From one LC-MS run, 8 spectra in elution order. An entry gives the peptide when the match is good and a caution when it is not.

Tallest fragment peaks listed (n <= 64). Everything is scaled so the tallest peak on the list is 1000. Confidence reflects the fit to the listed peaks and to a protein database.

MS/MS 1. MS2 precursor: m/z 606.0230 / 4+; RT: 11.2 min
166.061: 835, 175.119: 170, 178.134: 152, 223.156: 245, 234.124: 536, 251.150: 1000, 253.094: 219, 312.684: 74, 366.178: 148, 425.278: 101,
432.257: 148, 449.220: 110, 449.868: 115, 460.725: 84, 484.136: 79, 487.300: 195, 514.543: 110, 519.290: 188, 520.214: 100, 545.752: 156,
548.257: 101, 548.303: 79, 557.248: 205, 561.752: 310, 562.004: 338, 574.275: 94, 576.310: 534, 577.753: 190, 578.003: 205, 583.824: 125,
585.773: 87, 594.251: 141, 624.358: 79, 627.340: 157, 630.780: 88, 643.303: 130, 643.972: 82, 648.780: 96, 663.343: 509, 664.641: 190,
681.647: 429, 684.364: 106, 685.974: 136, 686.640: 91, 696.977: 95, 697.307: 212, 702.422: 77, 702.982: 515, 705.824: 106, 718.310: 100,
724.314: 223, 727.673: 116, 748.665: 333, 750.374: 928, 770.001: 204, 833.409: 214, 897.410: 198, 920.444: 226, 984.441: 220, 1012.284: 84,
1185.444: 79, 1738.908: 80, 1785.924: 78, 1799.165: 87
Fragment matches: 175.12 [y1 +R]; 432.26 [y4 +GSL]; 519.29 [y5 +S]; 576.31 [y6 +G]; 663.34 [y7 +S]; 750.37 [y8 +S]; 897.41 [y9 +M[+15.9949]]; 984.44 [y10 +S]; 685.97 [y18+++]; 724.31 [y19+++ +D]; 770.00 [y20+++ +H]; 577.75 [y20++++]; 251.15 [b2 +IH]; 366.18 [b3 +D]; 833.41 [y9-CH4SO]; 920.44 [y10-CH4SO]; 223.16 [a2]; 578.00 [y20++++ isotope]
Proposed sequence: IHDLREQM[+31.9898]MNHSM[+15.9949]SSGSGSLR - 45%; IHDLREQMM[+31.9898]NHSM[+15.9949]SSGSGSLR - 40%
Protein's organism: Mus musculus

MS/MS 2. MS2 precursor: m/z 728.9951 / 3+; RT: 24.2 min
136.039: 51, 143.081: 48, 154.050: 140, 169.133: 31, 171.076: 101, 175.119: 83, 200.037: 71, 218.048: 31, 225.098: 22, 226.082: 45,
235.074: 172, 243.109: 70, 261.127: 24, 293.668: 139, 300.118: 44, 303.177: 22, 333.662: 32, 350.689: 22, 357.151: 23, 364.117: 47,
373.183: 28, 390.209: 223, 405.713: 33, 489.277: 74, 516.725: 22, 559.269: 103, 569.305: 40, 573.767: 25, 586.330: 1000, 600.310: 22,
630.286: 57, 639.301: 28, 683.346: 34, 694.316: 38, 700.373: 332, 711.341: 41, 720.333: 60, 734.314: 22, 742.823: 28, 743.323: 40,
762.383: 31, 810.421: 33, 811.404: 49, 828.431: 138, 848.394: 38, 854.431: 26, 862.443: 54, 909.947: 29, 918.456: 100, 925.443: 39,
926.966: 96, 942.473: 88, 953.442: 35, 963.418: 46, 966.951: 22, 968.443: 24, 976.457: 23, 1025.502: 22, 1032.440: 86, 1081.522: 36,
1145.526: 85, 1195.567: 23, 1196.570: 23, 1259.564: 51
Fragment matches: 175.12 [y1 +R]; 303.18 [y2 +Q]; 390.21 [y3 +S]; 489.28 [y4 +V]; 586.33 [y5 +P]; 293.67 [y5++]; 700.37 [y6 +N]; 350.69 [y6++]; 828.43 [y7 +Q]; 942.47 [y8 +N]; 235.07 [b2 +SM[+15.9949]]; 364.12 [b3 +E]; 720.33 [b6 +SLR]; 848.39 [b7 +Q]; 963.42 [b8 +D]; 373.18 [y3-NH3]; 569.31 [y5-NH3]; 683.35 [y6-NH3]; 810.42 [y7-H2O]; 811.40 [y7-NH3]; 405.71 [y7-H2O++]; 925.44 [y8-NH3]; 762.38 [y13-H3PO4++]; 862.44 [y15-H3PO4++]; 926.97 [y16-H3PO4++]; 966.95 [y16-H2O++]; 171.08 [b2-CH4SO]; 300.12 [b3-CH4SO]; 1032.44 [b9-H3PO4]; 516.73 [b9-H3PO4++]; 1145.53 [b10-H3PO4]; 1259.56 [b11-H3PO4]; 630.29 [b11-H3PO4++]; 694.32 [b12-H3PO4++]; 243.11 [NQ internal]; 357.15 [NQN internal]
Proposed sequence: SM[+15.9949]ESLRQDS[+79.9663]LNQNPVSQR - 99%
PTMs: oxidation on M2 and phosphorylation on S9
Calculated monoisotopic mass: 2183.9631 Da
Bonds covered: 13 of 17
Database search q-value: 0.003
Protein's organism: Mus musculus

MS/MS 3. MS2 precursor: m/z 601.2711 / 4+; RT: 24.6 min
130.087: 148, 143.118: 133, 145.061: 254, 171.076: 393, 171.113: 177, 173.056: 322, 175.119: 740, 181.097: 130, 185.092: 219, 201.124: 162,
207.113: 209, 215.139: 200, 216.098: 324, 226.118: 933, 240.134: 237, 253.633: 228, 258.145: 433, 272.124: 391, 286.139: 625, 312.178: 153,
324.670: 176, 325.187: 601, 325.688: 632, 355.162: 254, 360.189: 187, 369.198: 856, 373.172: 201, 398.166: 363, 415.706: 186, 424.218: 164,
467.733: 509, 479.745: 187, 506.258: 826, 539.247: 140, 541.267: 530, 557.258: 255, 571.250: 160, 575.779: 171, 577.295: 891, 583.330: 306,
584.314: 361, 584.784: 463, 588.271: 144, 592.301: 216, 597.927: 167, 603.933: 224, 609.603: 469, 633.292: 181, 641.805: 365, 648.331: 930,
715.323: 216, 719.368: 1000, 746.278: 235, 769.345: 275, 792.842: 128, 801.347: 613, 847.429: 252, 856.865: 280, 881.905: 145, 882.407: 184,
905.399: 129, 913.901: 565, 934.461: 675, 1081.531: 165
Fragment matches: 175.12 [y1 +R]; 312.18 [y2 +H]; 369.20 [y3 +G]; 506.26 [y4 +H]; 253.63 [y4++]; 577.30 [y5 +A]; 648.33 [y6 +A]; 324.67 [y6++]; 719.37 [y7 +A]; 360.19 [y7++]; 847.43 [y8 +Q]; 424.22 [y8++]; 934.46 [y9 +S]; 467.73 [y9++]; 1081.53 [y10 +F]; 541.27 [y10++]; 584.78 [y11++ +S]; 641.81 [y12++ +N]; 715.32 [y13++ +M[+15.9949]]; 801.35 [y15++ +GD]; 913.90 [y17++ +PQ]; 609.60 [y17+++]; 173.06 [b2 +N[+0.9840]G]; 286.14 [b3 +I]; 373.17 [b4 +S]; 415.71 [y8-NH3++]; 575.78 [y11-H2O++]; 633.29 [y12-NH3++]; 769.35 [y15-CH4SO++]; 856.87 [y16-NH3++]; 881.91 [y17-CH4SO++]; 355.16 [b4-H2O]; 557.26 [b6-H2O]; 145.06 [a2]; 258.15 [a3]; 143.12 [GI-CO internal]; 171.11 [GI internal]; 201.12 [IS internal]; 216.10 [SQ internal]; 226.12 [PQ internal]; 398.17 [PQGD internal]; 882.41 [y17-CH4SO++ isotope]
Proposed sequence: N[+0.9840]GISTTPQGDM[+15.9949]NSFSQAAAHGHR as its M+1 isotope - 90%
PTMs: deamidation on N1 and oxidation on M11
Calculated monoisotopic mass: 2400.0513 Da
Bonds covered: 18 of 22
Protein's organism: Mus musculus

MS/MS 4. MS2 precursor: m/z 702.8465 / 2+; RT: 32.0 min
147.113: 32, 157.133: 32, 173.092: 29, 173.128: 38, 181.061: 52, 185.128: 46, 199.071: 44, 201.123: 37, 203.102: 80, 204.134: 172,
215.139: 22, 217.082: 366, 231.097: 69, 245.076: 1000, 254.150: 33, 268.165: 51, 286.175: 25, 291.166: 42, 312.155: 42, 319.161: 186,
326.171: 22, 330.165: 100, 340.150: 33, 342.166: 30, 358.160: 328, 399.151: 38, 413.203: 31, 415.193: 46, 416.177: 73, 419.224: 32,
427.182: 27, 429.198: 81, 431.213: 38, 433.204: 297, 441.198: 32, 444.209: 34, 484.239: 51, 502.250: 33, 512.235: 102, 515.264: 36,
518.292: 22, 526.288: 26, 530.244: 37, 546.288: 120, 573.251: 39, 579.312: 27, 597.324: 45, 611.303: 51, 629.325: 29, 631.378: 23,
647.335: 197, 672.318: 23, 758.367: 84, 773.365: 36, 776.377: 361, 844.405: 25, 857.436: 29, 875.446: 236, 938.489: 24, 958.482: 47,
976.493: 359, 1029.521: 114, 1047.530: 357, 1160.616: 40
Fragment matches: 147.11 [y1 +K]; 204.13 [y2 +G]; 319.16 [y3 +N[+0.9840]]; 433.20 [y4 +N]; 546.29 [y5 +I]; 647.34 [y6 +T]; 776.38 [y7 +E]; 875.45 [y8 +V]; 976.49 [y9 +T]; 1047.53 [y10 +A]; 1160.62 [y11 +I]; 245.08 [b2 +DE]; 358.16 [b3 +I]; 429.20 [b4 +A]; 530.24 [b5 +T]; 415.19 [y4-H2O]; 416.18 [y4-NH3]; 857.44 [y8-H2O]; 958.48 [y9-H2O]; 1029.52 [y10-H2O]; 515.26 [y10-H2O++]; 340.15 [b3-H2O]; 512.24 [b5-H2O]; 611.30 [b6-H2O]; 217.08 [a2]; 330.17 [a3]; 502.25 [a5]; 157.13 [IA-CO internal]; 173.09 [AT internal]; 173.13 [TV-CO internal]; 185.13 [IA internal]; 201.12 [TV internal]; 203.10 [ET-CO internal]; 215.14 [TI internal]; 231.10 [ET internal]; 268.17 [IAT-H2O internal]; 286.18 [IAT internal]; 431.21 [TVET internal]; 444.21 [TINN[+0.9840] internal]
Proposed sequence: DEIATVETINN[+0.9840]GK - 99%
PTMs: deamidation on N11
Calculated monoisotopic mass: 1403.6780 Da
Bonds covered: 11 of 12
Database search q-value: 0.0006
Protein's organism: Mus musculus

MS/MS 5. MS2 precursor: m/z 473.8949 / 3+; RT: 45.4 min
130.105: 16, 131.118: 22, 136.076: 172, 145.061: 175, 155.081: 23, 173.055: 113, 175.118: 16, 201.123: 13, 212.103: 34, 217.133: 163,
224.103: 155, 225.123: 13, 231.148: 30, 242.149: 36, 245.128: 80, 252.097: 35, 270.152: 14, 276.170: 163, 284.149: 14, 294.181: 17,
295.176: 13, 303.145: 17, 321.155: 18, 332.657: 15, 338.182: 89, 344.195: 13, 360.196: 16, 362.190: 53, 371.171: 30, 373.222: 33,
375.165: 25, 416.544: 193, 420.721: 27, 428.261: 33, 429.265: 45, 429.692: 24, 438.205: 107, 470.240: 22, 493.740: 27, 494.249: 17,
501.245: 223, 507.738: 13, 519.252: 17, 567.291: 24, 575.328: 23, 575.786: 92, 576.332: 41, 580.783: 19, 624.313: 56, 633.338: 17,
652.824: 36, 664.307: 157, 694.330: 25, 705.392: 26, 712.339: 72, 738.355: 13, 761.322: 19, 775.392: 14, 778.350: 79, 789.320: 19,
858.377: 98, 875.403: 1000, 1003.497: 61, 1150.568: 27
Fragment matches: 338.18 [y2 +RY]; 501.25 [y3 +Y]; 664.31 [y4 +Y]; 332.66 [y4++]; 778.35 [y5 +N]; 875.40 [y6 +P]; 438.21 [y6++]; 1003.50 [y7 +K]; 1150.57 [y8 +F]; 575.79 [y8++]; 624.31 [y9++ +P]; 416.54 [y9+++]; 652.82 [y10++ +G]; 173.06 [b2 +N[+0.9840]G]; 321.16 [y2-NH3]; 761.32 [y5-NH3]; 858.38 [y6-NH3]; 429.69 [y6-NH3++]; 493.74 [y7-NH3++]; 252.10 [b3-H2O]; 738.36 [b7-H2O]; 145.06 [a2]; 155.08 [GP internal]; 212.10 [PN internal]; 217.13 [PF-CO internal]; 245.13 [PF internal]; 276.17 [FK internal]; 373.22 [PFK internal]; 375.17 [PNY internal]; 694.33 [PNYYR internal]; 136.08 [immonium Y]
Proposed sequence: N[+0.9840]GPFKPNYYRY - 99%
PTMs: deamidation on N1
Calculated monoisotopic mass: 1418.6619 Da
Bonds covered: 9 of 10
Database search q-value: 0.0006

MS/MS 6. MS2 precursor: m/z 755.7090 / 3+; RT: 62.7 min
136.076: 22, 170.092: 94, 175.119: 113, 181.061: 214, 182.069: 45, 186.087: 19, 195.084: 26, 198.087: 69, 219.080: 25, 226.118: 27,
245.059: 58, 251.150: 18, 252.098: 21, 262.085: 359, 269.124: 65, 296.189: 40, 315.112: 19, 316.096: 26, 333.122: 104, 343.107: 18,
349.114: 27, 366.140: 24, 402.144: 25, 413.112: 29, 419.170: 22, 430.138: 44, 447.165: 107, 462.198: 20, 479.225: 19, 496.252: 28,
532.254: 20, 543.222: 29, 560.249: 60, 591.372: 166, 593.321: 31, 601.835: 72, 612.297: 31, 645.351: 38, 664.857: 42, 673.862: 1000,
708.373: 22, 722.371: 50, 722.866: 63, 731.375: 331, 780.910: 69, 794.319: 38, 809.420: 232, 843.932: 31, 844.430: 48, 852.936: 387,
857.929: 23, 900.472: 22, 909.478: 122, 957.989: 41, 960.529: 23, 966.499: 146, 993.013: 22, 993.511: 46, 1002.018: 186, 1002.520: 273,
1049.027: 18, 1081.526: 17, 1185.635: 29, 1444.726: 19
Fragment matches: 175.12 [y1 +R]; 591.37 [y4 +FIR]; 296.19 [y4++]; 601.84 [y10++]; 645.35 [y11++ +S]; 673.86 [y12++ +G]; 731.38 [y13++ +N[+0.9840]]; 780.91 [y14++ +V]; 809.42 [y15++ +G]; 852.94 [y16++ +S]; 909.48 [y17++ +L]; 966.50 [y18++ +N]; 1002.02 [y19++ +A]; 262.09 [b2 +NM[+15.9949]]; 333.12 [b3 +A]; 447.17 [b4 +N]; 560.25 [b5 +L]; 960.53 [y8-NH3]; 1185.64 [y10-NH3]; 593.32 [y10-NH3++]; 664.86 [y12-H2O++]; 1444.73 [y13-NH3]; 722.37 [y13-H2O++]; 722.87 [y13-NH3++]; 843.93 [y16-H2O++]; 844.43 [y16-NH3++]; 900.47 [y17-H2O++]; 957.99 [y18-NH3++]; 993.01 [y19-H2O++]; 993.51 [y19-NH3++]; 198.09 [b2-CH4SO]; 245.06 [b2-NH3]; 269.12 [b3-CH4SO]; 315.11 [b3-H2O]; 316.10 [b3-NH3]; 430.14 [b4-NH3]; 496.25 [b5-CH4SO]; 543.22 [b5-NH3]; 419.17 [a4]; 532.25 [a5]; 186.09 [AN internal]; 219.08 [M[+15.9949]A internal]; 226.12 [PQ internal]; 612.30 [PQSALD internal]; 1002.52 [y19++ isotope]
Proposed sequence: NM[+15.9949]ANLSGVN[+0.9840]GSPQSALDFIRR as its M+1 isotope - 90%
PTMs: oxidation on M2 and deamidation on N9
Calculated monoisotopic mass: 2263.1015 Da
Bonds covered: 12 of 20
Protein's organism: Mus musculus

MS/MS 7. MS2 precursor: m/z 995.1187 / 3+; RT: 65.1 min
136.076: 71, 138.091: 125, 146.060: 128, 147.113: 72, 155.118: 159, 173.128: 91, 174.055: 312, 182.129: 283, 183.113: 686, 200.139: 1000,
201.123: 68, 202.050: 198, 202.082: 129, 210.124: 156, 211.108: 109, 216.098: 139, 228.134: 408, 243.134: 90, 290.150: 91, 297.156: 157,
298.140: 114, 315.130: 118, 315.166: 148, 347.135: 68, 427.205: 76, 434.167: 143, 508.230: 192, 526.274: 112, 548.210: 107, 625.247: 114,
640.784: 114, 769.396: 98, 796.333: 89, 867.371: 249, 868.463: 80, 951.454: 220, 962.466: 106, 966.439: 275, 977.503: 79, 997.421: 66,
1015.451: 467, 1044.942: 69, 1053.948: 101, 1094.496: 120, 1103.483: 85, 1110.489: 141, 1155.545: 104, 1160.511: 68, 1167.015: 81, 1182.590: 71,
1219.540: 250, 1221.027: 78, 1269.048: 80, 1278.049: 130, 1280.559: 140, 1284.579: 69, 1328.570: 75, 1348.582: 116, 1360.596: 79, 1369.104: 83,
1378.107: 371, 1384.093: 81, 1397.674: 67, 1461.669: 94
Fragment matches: 147.11 [y1 +K]; 625.25 [y5]; 1015.45 [y9]; 508.23 [y9++]; 1219.54 [y11 +GF]; 1348.58 [y12 +E]; 1461.67 [y13 +L]; 796.33 [b7]; 867.37 [b8 +A]; 966.44 [b9 +V]; 1094.50 [b10 +Q]; 1280.56 [b12 +AD]; 640.78 [b12++]; 951.45 [y9-CH4SO]; 1155.55 [y11-CH4SO]; 1284.58 [y12-CH4SO]; 1397.67 [y13-CH4SO]; 427.21 [b4-H3PO4]; 526.27 [b5-H3PO4]; 769.40 [b8-H3PO4]; 868.46 [b9-H3PO4]; 1182.59 [b12-H3PO4]; 962.47 [parent-H3PO4+++]; 315.13 [QAD internal]
Proposed sequence: RSNS[+79.9663]VTAAVQADLELEGFPGHVSM[+15.9949]EDK - 55%; RS[+79.9663]NSVTAAVQADLELEGFPGHVSM[+15.9949]EDK - 35%
Protein's organism: Mus musculus

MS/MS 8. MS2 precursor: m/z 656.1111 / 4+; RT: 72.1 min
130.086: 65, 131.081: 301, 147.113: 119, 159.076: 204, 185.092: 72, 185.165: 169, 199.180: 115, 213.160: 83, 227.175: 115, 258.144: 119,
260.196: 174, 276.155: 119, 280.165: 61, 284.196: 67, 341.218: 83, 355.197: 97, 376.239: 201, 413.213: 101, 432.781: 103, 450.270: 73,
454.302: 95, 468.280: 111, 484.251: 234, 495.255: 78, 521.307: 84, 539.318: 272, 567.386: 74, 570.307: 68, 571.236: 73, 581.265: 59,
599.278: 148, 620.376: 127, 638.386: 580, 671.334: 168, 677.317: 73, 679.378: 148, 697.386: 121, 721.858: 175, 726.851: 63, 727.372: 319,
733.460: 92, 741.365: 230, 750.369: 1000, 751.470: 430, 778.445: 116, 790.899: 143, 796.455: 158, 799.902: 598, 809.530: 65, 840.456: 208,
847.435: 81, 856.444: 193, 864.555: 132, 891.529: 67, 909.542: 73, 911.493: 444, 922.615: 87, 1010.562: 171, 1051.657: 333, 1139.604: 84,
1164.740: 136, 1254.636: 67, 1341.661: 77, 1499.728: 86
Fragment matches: 147.11 [y1 +K]; 276.16 [y2 +E]; 413.21 [y3 +H]; 484.25 [y4 +A]; 599.28 [y5 +D]; 727.37 [y6 +K]; 840.46 [y7 +I]; 911.49 [y8 +A]; 1010.56 [y9 +V]; 1139.60 [y10 +E]; 570.31 [y10++]; 1254.64 [y11 +D]; 1341.66 [y12 +S]; 671.33 [y12++]; 721.86 [y13++ +T]; 1499.73 [y14 +G]; 750.37 [y14++]; 799.90 [y15++ +V]; 856.44 [y16++ +L]; 159.08 [b2 +SA]; 697.39 [b8]; 796.46 [b9 +V]; 909.54 [b10 +I]; 130.09 [y1-NH3]; 258.14 [y2-H2O]; 581.27 [y5-H2O]; 741.37 [y14-H2O++]; 790.90 [y15-H2O++]; 847.44 [y16-H2O++]; 495.26 [b6-H2O]; 679.38 [b8-H2O]; 778.45 [b9-H2O]; 891.53 [b10-H2O]; 131.08 [a2]; 185.09 [PS internal]; 185.17 [VI-CO internal]; 199.18 [IL-CO internal]; 213.16 [VI internal]; 227.18 [IL internal]; 284.20 [IGI internal]; 341.22 [GIAV internal]; 355.20 [PSIG internal]; 468.28 [PSIGI internal]; 539.32 [PSIGIA internal]
Proposed sequence: SAPSIGIAVILVGTSDEVAIKDAHEK as its M+1 isotope - 99%
PTMs: none
Calculated monoisotopic mass: 2619.4119 Da
Bonds covered: 19 of 25
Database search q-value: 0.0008
Protein's organism: Mus musculus

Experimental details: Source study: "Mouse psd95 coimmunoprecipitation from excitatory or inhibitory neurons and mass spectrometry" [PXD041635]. organism=Mus musculus. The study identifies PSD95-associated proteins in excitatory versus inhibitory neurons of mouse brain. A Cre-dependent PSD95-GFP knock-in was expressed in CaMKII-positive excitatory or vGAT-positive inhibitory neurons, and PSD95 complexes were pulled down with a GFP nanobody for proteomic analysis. Sample details: genotype: PSD95-GFP knock-in, Cre in vGAT inhibitory neurons; neuron type: inhibitory; extract: GFP nanobody pull-down of PSD95 complexes. Cleavage enzyme: trypsin. Tandem mass spectra were obtained on LTQ by means of HCD fragmentation.